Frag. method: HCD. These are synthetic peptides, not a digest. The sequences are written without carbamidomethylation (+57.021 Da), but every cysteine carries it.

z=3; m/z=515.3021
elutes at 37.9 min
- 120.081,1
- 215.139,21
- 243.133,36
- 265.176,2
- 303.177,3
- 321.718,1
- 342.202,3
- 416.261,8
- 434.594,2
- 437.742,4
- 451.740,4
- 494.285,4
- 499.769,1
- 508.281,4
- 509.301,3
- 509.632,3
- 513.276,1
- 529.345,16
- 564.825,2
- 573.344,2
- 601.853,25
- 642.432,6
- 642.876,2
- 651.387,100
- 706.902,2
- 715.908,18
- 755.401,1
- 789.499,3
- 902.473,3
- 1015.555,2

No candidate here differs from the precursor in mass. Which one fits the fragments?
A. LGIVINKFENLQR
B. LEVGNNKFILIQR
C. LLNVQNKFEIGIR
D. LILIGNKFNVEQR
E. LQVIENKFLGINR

Chosen: B (LEVGNNKFILIQR).

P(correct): 99%
Annotation:
y2 303.177
y3 416.261
y4 529.345
y4^2+ 265.176
y5 642.432
y5^2+ 321.718
y6 789.499
y9^2+ 573.344
y10^2+ 601.853
y11^2+ 651.387
y11^3+ 434.594
y12^2+ 715.908
b2 243.133
b3 342.202
b7 755.401
b8 902.473
b8^2+ 451.740
b9 1015.555
b9^2+ 508.281
b10^2+ 564.825
y11-NH3^2+ 642.876
y12-H2O^2+ 706.902
b9-NH3^2+ 499.769
a2 215.139
precursor-H2O^3+ 509.301
precursor-NH3^3+ 509.632
immonium F 120.081